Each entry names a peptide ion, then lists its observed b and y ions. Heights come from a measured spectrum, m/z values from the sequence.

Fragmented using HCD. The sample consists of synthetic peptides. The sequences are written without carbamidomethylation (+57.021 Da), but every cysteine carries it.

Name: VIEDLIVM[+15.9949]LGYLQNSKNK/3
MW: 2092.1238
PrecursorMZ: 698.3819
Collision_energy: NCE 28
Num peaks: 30
147.113 1 y1
213.160 32 b2
261.156 4 y2
342.202 6 b3
389.251 1 y3
416.238 1 y7^2
457.229 8 b4
476.283 2 y4
497.769 1 y8^2
526.280 2 y9^2
570.313 7 b5
582.822 2 y10^2
590.326 4 y5
656.340 10 y11^2
683.397 2 b6
705.874 25 y12^2
718.384 5 y6
762.416 21 y13^2
782.466 1 b7
818.958 11 y14^2
831.468 6 y7
876.472 27 y15^2
940.993 100 y16^2
994.532 4 y8
997.535 11 y17^2
1051.553 13 y9
1164.637 6 y10
1311.673 6 y11
1410.741 4 y12
1523.825 1 y13

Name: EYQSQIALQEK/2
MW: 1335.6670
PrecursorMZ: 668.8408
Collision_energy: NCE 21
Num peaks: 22
147.113 10 y1
276.155 26 y2
293.113 12 b2
404.214 41 y3
415.243 1 y7^2
421.172 18 b3
458.759 1 y8^2
508.204 5 b4
517.298 43 y4
522.788 34 y9^2
588.335 100 y5
604.320 7 y10^2
636.262 11 b5
701.419 66 y6
749.346 13 b6
820.384 12 b7
829.478 25 y7
916.510 93 y8
933.468 12 b8
1044.568 29 y9
1061.526 5 b9
1190.569 4 b10

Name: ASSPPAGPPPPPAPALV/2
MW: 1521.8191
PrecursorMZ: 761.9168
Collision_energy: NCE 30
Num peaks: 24
118.086 3 y1
231.170 57 y2
246.108 2 b3
302.207 5 y3
343.161 4 b4
399.260 100 y4
470.297 3 y5
511.251 16 b6
567.350 7 y6
568.273 22 b7
664.403 18 y7
665.325 10 b8
761.456 50 y8
762.378 26 b9
858.508 15 y9
859.431 10 b10
955.561 12 y10
956.484 8 b11
1012.583 6 y11
1053.536 2 b12
1124.573 99 b13
1180.672 4 y13
1277.725 3 y14
1292.663 20 b15

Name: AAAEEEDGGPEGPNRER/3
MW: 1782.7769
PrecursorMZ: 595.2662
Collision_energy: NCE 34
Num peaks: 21
143.081 37 b2
175.119 9 y1
214.119 12 b3
304.162 2 y2
336.183 1 y5^2
343.161 3 b4
364.694 17 y6^2
429.215 1 y7^2
472.204 1 b5
477.741 9 y8^2
506.252 8 y9^2
534.763 100 y10^2
592.276 32 y11^2
656.797 35 y12^2
671.358 1 y5
721.319 61 y13^2
728.380 8 y6
785.840 38 y14^2
821.359 57 y15^2
856.877 8 y16^2
954.475 1 y8

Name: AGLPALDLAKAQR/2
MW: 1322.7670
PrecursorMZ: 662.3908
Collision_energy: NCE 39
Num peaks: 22
129.066 4 b2
175.119 30 y1
242.150 10 b3
303.178 9 y2
339.203 5 b4
343.719 9 y6^2
374.215 33 y3
401.233 13 y7^2
410.240 8 b5
457.775 22 y8^2
493.293 23 y9^2
502.310 39 y4
523.324 1 b6
541.819 53 y10^2
573.347 72 y5
598.362 2 y11^2
638.351 1 b7
686.431 100 y6
801.458 100 y7
914.542 71 y8
985.579 62 y9
1082.632 79 y10

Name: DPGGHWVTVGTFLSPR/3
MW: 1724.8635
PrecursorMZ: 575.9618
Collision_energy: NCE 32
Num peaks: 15
175.119 29 y1
272.172 15 y2
359.204 64 y3
425.696 16 b8^2
464.189 9 b5
472.288 100 y4
619.356 52 y5
650.268 21 b6
720.404 38 y6
749.337 13 b7
777.425 84 y7
850.384 32 b8
876.494 17 y8
949.453 12 b9
977.541 15 y9